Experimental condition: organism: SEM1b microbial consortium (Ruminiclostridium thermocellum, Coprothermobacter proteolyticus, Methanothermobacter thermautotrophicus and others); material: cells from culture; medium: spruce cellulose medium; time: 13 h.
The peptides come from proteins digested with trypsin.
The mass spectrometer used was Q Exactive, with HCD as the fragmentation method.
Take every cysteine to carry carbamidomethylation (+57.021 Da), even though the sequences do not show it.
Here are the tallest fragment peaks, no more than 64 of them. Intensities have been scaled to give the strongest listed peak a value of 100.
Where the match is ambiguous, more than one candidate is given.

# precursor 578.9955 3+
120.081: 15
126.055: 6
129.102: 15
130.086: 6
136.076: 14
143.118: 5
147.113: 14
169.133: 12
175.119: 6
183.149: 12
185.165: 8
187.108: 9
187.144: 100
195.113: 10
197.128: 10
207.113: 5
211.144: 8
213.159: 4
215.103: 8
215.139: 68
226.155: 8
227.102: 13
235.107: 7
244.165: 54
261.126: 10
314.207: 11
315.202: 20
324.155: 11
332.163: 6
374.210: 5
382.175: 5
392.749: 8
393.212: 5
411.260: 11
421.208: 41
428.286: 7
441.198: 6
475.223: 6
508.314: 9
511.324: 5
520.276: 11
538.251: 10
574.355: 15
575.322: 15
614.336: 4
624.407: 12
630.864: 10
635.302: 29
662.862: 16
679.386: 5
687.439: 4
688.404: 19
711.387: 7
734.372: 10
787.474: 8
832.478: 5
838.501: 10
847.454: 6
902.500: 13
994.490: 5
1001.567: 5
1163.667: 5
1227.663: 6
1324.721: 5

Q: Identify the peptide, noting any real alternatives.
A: TIVPPPEVDVIM(+15.99)IAPK
P(correct): 0.99

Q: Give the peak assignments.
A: 129.10 (y1-H2O), 130.09 (y1-NH3), 147.11 (y1), 185.17 (internal IV-CO), 187.11 (internal VD-CO), 187.14 (a2), 195.11 (internal PP), 197.13 (b2-H2O), 213.16 (internal IV), 215.10 (internal VD), 215.14 (b2), 226.16 (y2-H2O), 227.10 (internal PE), 244.17 (y2), 261.13 (internal IM(+15.99)), 314.21 (b3), 315.20 (y3), 324.16 (internal PPE), 332.16 (internal M(+15.99)IA), 374.21 (internal IM(+15.99)I), 411.26 (b4), 421.21 (internal PPPE), 428.29 (y4), 441.20 (internal PEVD), 475.22 (internal DVIM(+15.99)), 508.31 (b5), 511.32 (y5-CH4SO), 520.28 (internal PPPEV), 538.25 (internal PPEVD), 575.32 (y5), 614.34 (y11(2+)), 624.41 (y6-CH4SO), 630.86 (y12-CH4SO(2+)), 635.30 (internal PPPEVD), 662.86 (y12(2+)), 679.39 (y13-CH4SO(2+)), 688.40 (y6), 711.39 (y13(2+)), 787.47 (y7), 838.50 (y8-CH4SO), 902.50 (y8), 1001.57 (y9), 1163.67 (y11-CH4SO), 1227.66 (y11), 1324.72 (y12)

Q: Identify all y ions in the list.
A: y1, y2, y3, y4, y5, y6, y7, y8, y9, y11, y12 and y13.

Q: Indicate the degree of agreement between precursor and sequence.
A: Expected m/z 578.9952; deviation +0.5 ppm.

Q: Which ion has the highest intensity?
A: At m/z 187.144: a2, corresponding to the first 2 residues (TI), charge 1+, minus CO.

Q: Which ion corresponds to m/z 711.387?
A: The signal at m/z 711.387 is annotated y13(2+): the last 13 residues (PPPEVDVIMIAPK), charge 2+.